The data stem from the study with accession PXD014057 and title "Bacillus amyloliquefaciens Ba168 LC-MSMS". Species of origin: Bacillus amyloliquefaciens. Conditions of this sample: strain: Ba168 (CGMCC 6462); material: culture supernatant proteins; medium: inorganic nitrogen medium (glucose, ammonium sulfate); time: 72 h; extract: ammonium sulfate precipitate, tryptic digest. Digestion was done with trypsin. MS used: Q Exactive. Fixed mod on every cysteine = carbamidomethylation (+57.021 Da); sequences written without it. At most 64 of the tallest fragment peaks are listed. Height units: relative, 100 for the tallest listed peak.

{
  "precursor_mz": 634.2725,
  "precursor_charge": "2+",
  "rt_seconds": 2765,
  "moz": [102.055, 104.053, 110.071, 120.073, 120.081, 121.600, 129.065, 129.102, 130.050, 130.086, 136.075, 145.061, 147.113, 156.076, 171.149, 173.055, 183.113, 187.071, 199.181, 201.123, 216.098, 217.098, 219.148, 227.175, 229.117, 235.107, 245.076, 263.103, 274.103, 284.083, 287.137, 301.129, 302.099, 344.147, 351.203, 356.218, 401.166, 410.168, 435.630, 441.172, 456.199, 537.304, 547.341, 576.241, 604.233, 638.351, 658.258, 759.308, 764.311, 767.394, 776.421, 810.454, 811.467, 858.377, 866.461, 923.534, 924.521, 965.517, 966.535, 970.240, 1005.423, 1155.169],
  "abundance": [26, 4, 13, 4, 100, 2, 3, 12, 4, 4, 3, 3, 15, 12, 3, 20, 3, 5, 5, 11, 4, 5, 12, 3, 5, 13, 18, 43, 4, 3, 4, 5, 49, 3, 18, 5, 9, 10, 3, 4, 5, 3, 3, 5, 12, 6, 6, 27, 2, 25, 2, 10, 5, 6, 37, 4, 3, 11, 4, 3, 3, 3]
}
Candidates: {"FDFVTSDHYH": "99%"}
Chemical formula: C59H74N14O18; Precursor mass error: -0.1 ppm; Share of listed intensity explained: 38%; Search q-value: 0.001
Identified fragments:
* 156.076 = y1
* 456.199 = y3
* 658.258 = y5
* 759.308 = y6
* 858.377 = y7
* 263.103 = b2
* 410.168 = b3
* 301.129 = y2-H2O
* 235.107 = a2
* 441.172 = internal TSDH
* 110.071 = imm(H)
* 120.081 = imm(F)
* 136.075 = imm(Y)